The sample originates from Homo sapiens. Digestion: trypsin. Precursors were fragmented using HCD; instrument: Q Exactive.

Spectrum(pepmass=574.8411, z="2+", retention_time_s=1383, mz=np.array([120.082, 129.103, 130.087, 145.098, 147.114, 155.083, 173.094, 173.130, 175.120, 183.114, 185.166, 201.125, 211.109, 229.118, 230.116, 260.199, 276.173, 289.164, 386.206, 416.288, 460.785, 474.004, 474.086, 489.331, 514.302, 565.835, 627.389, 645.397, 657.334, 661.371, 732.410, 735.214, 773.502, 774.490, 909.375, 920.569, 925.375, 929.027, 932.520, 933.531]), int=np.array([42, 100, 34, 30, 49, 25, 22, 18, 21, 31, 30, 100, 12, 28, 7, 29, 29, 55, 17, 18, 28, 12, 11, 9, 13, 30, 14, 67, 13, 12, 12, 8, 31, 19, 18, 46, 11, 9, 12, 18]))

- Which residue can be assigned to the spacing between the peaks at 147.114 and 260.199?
  The residue matching the gap of 113.085 is leucine or isoleucine (L/I), residue mass 113.084.

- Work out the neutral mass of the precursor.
  1147.668 Da, calculated as (m/z − 1.00728) × 2.

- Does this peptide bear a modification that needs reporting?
  Negative.

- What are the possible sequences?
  {"EVFKTQGVIK": "confident"}

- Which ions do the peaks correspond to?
  y1 +K: 147.114
y2 +I: 260.199
y4 +GV: 416.288
y6 +TQ: 645.397
y8 +FK: 920.569
y8²⁺: 460.785
b2 +EV: 229.118
y1-H2O: 129.103
y1-NH3: 130.087
y6-H2O: 627.389
b2-H2O: 211.109
a2: 201.125
p-H2O²⁺: 565.835
int(TQ): 230.116
int(FK): 276.173
int(TQGV): 386.206
imm. F: 120.082

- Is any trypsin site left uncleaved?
  It contains 1, located after K4.

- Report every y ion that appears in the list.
  y1, y2, y4, y6 and y8.

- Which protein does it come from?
  DNA mismatch repair protein Msh2 (MSH2, P43246), residues 56 to 65.

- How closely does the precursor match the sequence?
  Since the calculated m/z is 574.8373, the error works out to +6.6 ppm.